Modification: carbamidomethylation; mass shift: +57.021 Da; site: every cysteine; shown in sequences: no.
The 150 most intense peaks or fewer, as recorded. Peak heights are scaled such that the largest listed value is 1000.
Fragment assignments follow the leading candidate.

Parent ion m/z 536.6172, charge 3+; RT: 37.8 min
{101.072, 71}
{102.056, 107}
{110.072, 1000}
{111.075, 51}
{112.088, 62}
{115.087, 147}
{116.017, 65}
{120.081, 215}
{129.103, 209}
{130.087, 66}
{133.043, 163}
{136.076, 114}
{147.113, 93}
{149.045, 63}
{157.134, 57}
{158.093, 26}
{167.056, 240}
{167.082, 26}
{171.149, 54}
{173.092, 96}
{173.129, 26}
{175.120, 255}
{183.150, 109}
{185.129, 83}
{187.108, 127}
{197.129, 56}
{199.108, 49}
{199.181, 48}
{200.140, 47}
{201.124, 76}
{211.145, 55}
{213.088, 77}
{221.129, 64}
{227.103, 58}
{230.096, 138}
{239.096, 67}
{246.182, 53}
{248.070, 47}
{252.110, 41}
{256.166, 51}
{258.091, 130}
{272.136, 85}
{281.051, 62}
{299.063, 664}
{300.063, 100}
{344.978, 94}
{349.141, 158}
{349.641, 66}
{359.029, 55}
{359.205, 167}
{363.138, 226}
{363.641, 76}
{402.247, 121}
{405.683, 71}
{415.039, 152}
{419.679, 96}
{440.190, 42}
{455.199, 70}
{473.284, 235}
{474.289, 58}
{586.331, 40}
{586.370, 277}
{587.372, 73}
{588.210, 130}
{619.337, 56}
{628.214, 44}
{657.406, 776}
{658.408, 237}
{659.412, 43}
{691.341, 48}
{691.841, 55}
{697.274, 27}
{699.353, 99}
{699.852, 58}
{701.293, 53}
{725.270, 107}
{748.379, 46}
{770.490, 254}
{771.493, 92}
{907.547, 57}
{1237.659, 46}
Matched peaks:
y1 +R: 175.120
y3 +LN: 402.247
y4 +A: 473.284
y5 +L: 586.370
y6 +A: 657.406
y7 +L: 770.490
y8 +H: 907.547
y11 +SEN: 1237.659
y11²⁺: 619.337
y12²⁺ +C: 699.353
b2 +LP: 211.145
b6: 701.293
b7²⁺ +H: 419.679
y1-NH3: 158.093
y2-NH3: 272.136
a2: 183.150
internal LA-CO: 157.134
internal LA: 185.129
internal PC-CO: 230.096
internal CS: 248.070
internal NH: 252.110
internal ALA: 256.166
internal PC: 258.091
internal PCSEN: 588.210
internal PCSENH: 725.270
immonium E: 102.056
immonium H: 110.072
immonium R-NH3: 112.088
immonium C(cam): 133.043
immonium H 13C: 111.075
y4 13C: 474.289
y5 13C: 587.372
y6 13C: 658.408
y6 13C2: 659.412
y12²⁺ 13C: 699.852
y7 13C: 771.493
Proposed sequence: LPCSENHLALALNR - secure
Modified residues: only the fixed ones
Calculated mass: 1606.8250 Da
Intensity explained: 54%
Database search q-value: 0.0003
Protein match: Albumin (ALB, P35747)
Position in protein: 469-482
Protein's organism: Equus caballus
Stretches of unproven order: L1-P2, S4-N6, L12-N13

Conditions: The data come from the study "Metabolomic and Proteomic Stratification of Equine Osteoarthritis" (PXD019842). Source species: Equus caballus. Experimental condition: material: synovial fluid; extract: native (no depletion). The protein sample was treated with trypsin for digestion. Spectra from Q Exactive.